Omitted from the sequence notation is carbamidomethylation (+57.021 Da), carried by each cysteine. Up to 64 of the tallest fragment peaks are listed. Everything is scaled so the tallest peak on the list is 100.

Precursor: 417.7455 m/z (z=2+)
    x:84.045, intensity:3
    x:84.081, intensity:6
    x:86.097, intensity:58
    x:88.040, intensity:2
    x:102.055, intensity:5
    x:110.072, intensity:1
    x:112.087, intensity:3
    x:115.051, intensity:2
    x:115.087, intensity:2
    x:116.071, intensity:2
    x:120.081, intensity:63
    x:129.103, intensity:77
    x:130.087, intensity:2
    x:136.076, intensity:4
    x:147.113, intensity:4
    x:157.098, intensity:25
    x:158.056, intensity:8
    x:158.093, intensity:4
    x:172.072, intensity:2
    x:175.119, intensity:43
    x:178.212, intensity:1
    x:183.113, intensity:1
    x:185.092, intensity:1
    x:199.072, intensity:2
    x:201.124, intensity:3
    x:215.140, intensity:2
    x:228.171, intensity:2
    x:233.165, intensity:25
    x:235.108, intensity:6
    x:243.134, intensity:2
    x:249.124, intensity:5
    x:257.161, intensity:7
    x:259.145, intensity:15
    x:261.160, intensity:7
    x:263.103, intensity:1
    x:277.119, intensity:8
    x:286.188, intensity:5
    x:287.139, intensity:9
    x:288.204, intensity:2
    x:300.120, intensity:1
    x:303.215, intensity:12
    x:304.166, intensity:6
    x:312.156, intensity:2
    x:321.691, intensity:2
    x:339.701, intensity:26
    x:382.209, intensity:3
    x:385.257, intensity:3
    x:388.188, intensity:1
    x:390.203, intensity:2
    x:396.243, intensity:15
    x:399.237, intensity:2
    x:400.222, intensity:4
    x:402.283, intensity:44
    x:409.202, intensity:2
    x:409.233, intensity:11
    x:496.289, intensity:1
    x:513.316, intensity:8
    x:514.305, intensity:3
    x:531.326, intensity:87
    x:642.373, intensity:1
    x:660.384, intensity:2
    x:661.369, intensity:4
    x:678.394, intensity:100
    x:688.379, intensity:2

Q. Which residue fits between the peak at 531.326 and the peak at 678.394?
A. They sit 147.068 apart, and that matches phenylalanine (F) (residue mass 147.068).

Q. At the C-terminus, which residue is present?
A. R, arginine.

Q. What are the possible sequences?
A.
1. GVFN[+0.9840]IKR (0.95)

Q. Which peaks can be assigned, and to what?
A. 175.12 -> y1 | 303.22 -> y2 | 531.33 -> y4 | 678.39 -> y5 | 339.70 -> y5^2 | 157.10 -> b2 | 304.17 -> b3 | 158.09 -> y1-17 | 286.19 -> y2-17 | 513.32 -> y4-18 | 514.31 -> y4-17 | 661.37 -> y5-17 | 129.10 -> a2 | 409.23 -> p-17^2 | 235.11 -> int FN[+0.9840]-28 | 263.10 -> int FN[+0.9840] | 84.08 -> Imm-K-17 | 86.10 -> Imm-L/I | 112.09 -> Imm-R-17 | 120.08 -> Imm-F

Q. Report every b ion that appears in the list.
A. b2 and b3.

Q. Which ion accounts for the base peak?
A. The peak at m/z 678.394 is y5: the last 5 residues (FNIKR), charge 1+.

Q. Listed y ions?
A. y1, y2, y4 and y5.